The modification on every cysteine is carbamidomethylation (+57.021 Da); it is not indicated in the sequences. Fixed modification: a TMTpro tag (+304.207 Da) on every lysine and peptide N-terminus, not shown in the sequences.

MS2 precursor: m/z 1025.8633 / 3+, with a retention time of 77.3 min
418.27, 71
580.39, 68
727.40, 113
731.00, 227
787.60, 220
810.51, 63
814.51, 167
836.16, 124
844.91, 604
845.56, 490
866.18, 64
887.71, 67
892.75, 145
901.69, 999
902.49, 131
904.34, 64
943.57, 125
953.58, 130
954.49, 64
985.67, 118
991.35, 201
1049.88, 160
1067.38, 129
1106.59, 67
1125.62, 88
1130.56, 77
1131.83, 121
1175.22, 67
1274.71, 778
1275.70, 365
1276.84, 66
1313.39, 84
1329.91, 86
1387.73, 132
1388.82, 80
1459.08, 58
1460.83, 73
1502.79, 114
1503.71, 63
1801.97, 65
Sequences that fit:
1. LPSAHTCFNQLDLPAYESFEK: confident
Modified residues: only the fixed ones | Chemical formula: C127[13C]14H213N29[15N]4O41S | Precursor mass error: +0.4 ppm | Intensity explained: 76% | Bond coverage: 12 of 20 | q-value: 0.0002 | From protein: E3 ubiquitin-protein ligase HUWE1 (HUWE1, Q7Z6Z7) | Position in protein: 4335-4355 | Organism: Homo sapiens | Observed mass: 3074.568 Da | Order not shown by the fragments: P2-H5, T6-Q10, P14-A15
Matched peaks: 901.69: b13(2+), 1274.71: y8, 844.91: b12(2+), 1275.70: y8 13C, 731.00: b10(2+), 787.60: b11(2+), 814.51: y4, 892.75: b13-H2O(2+), 1387.73: y9, 1067.38: b16(2+), 943.57: y5, 836.16: b12-H2O(2+), 1131.83: b17(2+), 985.67: b15(2+), 1502.79: y10, 727.40: y3, 1329.91: y20(2+), 1313.39: b20(2+), 1388.82: y9 13C, 1460.83: b10, 418.27: b1, 580.39: y2, 1175.22: b18(2+), 1106.59: y6, 1801.97: b13, 810.51: b5, 1503.71: y10 13C

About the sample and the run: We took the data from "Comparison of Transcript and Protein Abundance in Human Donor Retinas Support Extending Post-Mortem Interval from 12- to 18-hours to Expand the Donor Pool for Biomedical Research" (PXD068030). In terms of species, the sample is from Homo sapiens. Experimental condition: material: retina (macular punch inferior to fovea); mixed in multiplex: post-mortem interval 12 h and 18 h, 7 donors; fraction: high pH fraction 29% acetonitrile. Cleaved with trypsin. Instrument: Orbitrap Eclipse (fragmentation by CID). Expect fragment mass errors of up to 0.5 m/z.